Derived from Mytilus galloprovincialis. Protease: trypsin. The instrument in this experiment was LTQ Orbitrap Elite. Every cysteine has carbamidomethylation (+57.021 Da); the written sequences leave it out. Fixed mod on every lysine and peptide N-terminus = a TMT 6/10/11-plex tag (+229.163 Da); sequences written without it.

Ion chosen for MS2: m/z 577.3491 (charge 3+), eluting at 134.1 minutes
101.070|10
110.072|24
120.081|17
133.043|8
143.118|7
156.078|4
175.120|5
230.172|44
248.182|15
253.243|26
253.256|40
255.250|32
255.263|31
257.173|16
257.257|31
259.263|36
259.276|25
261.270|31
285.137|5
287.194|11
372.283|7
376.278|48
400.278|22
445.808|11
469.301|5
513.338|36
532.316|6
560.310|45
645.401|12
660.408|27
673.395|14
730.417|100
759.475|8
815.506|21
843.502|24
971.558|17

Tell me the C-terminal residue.
Lysine [K].

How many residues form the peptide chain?
The peptide is 11 residues long.

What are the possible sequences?
GICLGLQVFHK, probability 99%

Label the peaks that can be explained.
{"730.417": "b5", "376.278": "y1", "560.310": "b3", "230.172": "intact tag", "513.338": "y2", "660.408": "y3", "110.072": "H immonium", "843.502": "b6", "400.278": "b2", "815.506": "a6", "971.558": "b7", "120.081": "F immonium", "257.173": "y2²⁺", "673.395": "b4", "645.401": "a4", "287.194": "b1", "101.070": "Q immonium", "759.475": "y4", "133.043": "C(cam) immonium", "372.283": "a2", "532.316": "a3", "285.137": "int FH"}

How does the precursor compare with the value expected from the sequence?
Theory gives m/z 577.3444; the error is then +8.1 ppm.